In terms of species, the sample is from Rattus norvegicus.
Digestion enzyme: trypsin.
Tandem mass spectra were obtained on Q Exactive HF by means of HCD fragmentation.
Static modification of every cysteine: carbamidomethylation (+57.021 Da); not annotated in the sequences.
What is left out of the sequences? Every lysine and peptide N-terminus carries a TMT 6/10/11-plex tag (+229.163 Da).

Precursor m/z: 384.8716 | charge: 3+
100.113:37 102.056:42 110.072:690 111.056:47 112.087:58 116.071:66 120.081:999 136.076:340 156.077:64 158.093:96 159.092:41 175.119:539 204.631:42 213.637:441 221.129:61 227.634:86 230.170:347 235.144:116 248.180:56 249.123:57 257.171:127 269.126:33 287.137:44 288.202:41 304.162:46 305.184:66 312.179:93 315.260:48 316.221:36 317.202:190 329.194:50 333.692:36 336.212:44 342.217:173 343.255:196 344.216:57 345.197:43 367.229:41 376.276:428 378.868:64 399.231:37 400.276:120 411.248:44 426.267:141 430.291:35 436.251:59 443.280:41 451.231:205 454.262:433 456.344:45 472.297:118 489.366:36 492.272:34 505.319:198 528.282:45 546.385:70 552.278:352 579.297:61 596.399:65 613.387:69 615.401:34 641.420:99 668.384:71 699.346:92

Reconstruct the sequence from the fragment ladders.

Charge 3+ and m/z 384.8716 put the neutral mass of the precursor at 1151.593 Da.

y-ion ladder, read starting at the C-terminus, from H2O plus a proton (19.018):
y1 175.119: +156.101 = R
y2 312.179: +137.060 = H
y3 411.248: +99.069 = V
What is left from the last y ion to MH+: 741.35 = a gap, not read here

b ions in order from the N-terminus, measured from a proton (1.007):
b1 345.197: +344.190 = D with the terminal +229.16
b2 492.272: +147.075 = F
b3 579.297: +87.025 = S

From b 579.297, y 411.248 and the neutral mass: 163.06 = Y

For the matched peptide, DFSYVHR, the calculated mass is 1151.593 Da.

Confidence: 95%
Annotated peaks:
ion	m/z
imm H	110.072
imm R-NH3	112.087
imm F	120.081
imm Y	136.076
y(1)-NH3	158.093
y(1)	175.119
tag ion	230.170
y(2)	312.179
a(1)	317.202
b(1)	345.197
precursor-H2O 3+	378.868
y(3)	411.248
b(2)	492.272
b(3)	579.297